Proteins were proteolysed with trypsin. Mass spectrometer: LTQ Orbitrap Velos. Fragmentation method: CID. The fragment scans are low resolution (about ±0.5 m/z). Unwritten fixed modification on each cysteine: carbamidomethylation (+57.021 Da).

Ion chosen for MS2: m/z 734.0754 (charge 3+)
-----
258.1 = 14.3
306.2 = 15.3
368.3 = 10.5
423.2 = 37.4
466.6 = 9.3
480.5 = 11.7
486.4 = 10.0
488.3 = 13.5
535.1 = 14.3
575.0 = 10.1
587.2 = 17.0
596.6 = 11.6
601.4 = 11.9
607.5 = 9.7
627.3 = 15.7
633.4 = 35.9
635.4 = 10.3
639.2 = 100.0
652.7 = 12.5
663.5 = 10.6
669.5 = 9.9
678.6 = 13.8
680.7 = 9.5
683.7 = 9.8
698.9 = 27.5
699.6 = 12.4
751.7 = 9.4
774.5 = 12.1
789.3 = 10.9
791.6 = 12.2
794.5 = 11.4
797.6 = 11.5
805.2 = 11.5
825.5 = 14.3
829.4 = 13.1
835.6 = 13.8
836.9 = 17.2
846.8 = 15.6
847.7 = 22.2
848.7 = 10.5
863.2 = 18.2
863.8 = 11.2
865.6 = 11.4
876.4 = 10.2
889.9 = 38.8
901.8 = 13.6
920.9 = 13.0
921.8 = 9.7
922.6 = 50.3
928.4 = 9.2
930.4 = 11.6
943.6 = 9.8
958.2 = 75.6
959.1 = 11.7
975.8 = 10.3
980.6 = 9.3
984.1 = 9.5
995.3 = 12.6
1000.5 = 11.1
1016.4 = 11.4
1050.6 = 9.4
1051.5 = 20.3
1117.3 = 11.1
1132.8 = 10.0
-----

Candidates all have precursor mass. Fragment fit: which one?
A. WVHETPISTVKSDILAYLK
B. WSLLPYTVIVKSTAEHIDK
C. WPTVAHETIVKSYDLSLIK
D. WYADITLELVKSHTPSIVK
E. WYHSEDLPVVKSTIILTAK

Selected: A, WVHETPISTVKSDILAYLK.

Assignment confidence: high
Assignments:
258.1 → a2
423.2 → y3 or b3
607.5 → y5
635.4 → b5-H2O
639.2 → y17+++
669.5 → y12++
683.7 → b12++
774.5 → y14++
797.6 → b14++
835.6 → y7
889.9 → y16++ or b16++
922.6 → y8
958.2 → y17++
1050.6 → y9
1051.5 → b9